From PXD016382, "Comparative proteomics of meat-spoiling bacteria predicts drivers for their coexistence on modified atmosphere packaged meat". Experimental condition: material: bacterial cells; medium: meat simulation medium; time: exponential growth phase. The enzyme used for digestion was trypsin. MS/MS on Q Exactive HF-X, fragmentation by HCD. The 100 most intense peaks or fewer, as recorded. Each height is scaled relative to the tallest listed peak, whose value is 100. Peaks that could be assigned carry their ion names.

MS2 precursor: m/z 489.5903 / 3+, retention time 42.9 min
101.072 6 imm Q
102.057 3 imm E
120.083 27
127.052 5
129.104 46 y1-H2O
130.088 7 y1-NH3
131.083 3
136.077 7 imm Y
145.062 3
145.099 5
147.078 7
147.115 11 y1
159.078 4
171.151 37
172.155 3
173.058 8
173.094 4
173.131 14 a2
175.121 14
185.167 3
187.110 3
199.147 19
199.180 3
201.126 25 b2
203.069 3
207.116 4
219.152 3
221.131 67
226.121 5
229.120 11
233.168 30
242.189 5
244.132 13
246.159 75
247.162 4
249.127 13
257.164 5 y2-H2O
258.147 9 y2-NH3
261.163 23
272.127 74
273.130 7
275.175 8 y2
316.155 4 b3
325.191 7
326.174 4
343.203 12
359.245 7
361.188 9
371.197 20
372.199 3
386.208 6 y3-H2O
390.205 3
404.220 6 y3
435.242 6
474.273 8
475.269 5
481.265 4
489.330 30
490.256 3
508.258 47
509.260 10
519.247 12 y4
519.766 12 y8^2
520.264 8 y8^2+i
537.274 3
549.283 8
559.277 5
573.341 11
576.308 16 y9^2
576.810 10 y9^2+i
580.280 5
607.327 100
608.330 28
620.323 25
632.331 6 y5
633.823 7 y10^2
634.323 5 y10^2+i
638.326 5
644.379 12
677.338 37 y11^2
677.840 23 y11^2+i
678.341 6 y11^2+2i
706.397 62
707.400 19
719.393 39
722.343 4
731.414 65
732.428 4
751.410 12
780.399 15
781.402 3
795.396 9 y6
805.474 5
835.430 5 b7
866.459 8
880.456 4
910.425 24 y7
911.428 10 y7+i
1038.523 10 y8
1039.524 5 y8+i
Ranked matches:
1. ISDIKDYLDEQK, firm, 99%
Elemental formula: C64H103N15O24
Error: +13.0 ppm
Intensity explained: 25%
From protein: RNA polymerase sigma factor SigA (rpoD, A0AB35G0F0)
Location: 10-21
Protein's organism: Leuconostoc gelidum
Measured neutral mass: 1465.749 Da
Looks chimeric with: GDVVVFDAR/2 at m/z 489.26, with b2 173.058, y1 175.121, y2 246.159, b3 272.127, y3 361.188, b4 371.197, y4 508.258, y5 607.327, y6 706.397